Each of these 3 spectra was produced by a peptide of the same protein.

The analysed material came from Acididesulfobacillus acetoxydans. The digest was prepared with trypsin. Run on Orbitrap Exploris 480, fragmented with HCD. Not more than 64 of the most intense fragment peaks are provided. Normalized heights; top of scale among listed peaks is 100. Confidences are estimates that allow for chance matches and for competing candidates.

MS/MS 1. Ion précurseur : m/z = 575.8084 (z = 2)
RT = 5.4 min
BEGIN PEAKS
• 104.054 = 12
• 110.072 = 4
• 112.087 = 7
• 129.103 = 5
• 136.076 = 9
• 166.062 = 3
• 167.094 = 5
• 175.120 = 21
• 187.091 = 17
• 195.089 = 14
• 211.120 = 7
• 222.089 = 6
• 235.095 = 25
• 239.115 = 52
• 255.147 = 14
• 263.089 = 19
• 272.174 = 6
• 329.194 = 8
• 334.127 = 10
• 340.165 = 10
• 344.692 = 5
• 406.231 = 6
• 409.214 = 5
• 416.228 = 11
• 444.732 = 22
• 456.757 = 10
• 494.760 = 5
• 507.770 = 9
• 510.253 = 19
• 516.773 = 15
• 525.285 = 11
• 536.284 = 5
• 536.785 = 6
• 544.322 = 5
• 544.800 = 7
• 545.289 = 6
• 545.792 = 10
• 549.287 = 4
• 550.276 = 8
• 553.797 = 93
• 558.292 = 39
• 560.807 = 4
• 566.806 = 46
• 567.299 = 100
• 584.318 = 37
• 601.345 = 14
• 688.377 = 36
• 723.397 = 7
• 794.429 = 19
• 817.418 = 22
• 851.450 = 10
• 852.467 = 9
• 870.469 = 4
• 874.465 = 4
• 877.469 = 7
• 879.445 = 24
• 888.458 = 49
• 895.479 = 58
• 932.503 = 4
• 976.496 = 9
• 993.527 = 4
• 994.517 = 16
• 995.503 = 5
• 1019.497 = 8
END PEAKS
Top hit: THTARPSGAPR, 99%
Interpreted peaks: 110.072 immonium H, 112.087 immonium R-NH3, 175.120 y_1, 211.120 a_2, 239.115 b_2, 255.147 y_2-NH3, 272.174 y_2, 329.194 internal TAR, 340.165 b_3, 406.231 y_8++, 456.757 y_9++, 516.773 y_10-NH3++, 525.285 y_10++, 549.287 b_5-H2O, 550.276 b_5-NH3, 566.806 precursor-H2O++, 567.299 b_5, 584.318 y_6, 723.397 y_7-NH3, 794.429 y_8-NH3, 851.450 a_9, 879.445 b_9, 895.479 y_9-NH3, 976.496 b_10

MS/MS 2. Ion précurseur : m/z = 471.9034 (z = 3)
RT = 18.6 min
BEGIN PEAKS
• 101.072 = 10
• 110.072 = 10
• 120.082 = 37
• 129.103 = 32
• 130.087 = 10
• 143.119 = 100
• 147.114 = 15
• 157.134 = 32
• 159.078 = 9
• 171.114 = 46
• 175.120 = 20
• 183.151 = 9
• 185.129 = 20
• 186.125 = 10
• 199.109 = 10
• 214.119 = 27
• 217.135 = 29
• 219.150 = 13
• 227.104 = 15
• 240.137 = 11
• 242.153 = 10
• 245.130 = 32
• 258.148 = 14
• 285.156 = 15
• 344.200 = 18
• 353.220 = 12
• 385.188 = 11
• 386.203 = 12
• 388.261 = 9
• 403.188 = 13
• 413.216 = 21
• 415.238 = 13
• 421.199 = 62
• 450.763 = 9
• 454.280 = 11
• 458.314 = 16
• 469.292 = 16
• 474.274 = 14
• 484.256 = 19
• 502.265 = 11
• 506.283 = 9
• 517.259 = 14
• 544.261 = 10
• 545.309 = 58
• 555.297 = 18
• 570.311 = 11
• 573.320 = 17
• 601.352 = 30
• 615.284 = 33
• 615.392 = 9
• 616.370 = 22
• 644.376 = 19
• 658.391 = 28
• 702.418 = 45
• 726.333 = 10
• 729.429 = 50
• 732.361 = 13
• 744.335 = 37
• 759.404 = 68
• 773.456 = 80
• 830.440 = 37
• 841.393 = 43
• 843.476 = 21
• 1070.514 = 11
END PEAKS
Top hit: PFVASAPEAMHEK, 99%
Interpreted peaks: 110.072 immonium H, 120.082 immonium F, 129.103 y_1-H2O, 130.087 y_1-NH3, 147.114 y_1, 217.135 a_2, 245.130 b_2, 258.148 y_2-H2O, 344.200 b_3, 413.216 y_3, 415.238 b_4, 421.199 y_7++, 474.274 a_5, 484.256 b_5-H2O, 502.265 b_5, 544.261 y_4, 555.297 b_6-H2O, 615.284 y_5, 726.333 y_6-H2O, 744.335 y_6, 841.393 y_7, 1070.514 y_10

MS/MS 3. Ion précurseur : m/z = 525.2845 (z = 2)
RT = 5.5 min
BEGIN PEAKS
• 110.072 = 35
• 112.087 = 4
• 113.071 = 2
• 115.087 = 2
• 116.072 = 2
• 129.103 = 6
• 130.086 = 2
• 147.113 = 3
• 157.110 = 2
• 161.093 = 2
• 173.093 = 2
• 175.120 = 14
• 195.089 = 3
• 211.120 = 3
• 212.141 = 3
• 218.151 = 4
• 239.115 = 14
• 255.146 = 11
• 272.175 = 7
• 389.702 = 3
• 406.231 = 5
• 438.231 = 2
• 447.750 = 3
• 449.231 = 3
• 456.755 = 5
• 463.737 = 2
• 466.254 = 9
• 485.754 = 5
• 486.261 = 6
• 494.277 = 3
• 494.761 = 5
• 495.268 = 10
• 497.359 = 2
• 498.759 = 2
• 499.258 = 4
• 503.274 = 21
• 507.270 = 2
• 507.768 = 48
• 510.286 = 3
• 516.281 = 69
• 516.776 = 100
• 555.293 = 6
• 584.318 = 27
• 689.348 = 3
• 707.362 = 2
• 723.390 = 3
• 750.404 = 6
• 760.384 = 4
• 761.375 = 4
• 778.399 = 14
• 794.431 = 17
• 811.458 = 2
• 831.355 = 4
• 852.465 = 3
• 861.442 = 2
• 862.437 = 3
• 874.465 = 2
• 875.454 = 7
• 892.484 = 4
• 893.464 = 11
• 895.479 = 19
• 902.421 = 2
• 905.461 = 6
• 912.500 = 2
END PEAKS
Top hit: HTARPSGAPR, 99%
Interpreted peaks: 110.072 immonium H, 112.087 immonium R-NH3, 157.110 y_1-H2O, 173.093 internal TA, 175.120 y_1, 211.120 a_2, 239.115 b_2, 255.146 y_2-NH3, 272.175 y_2, 389.702 b_8++, 406.231 y_8++, 438.231 b_9++, 447.750 y_9-H2O++, 449.231 b_4-NH3, 456.755 y_9++, 466.254 b_4, 516.281 precursor-H2O++, 516.776 precursor-NH3++, 584.318 y_6, 689.348 b_7-H2O, 707.362 b_7, 723.390 y_7-NH3, 750.404 a_8, 760.384 b_8-H2O, 761.375 b_8-NH3, 778.399 b_8, 794.431 y_8-NH3, 811.458 y_8, 875.454 b_9, 895.479 y_9-NH3, 912.500 y_9

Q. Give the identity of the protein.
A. Carbon monoxide dehydrogenase (DEACI_1305, A0A8S0WZ83).

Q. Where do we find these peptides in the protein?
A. THTARPSGAPR (8-18), HTARPSGAPR (9-18), PFVASAPEAMHEK (573-585).

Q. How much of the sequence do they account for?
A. Coverage by residue: 24 of 672 (4%).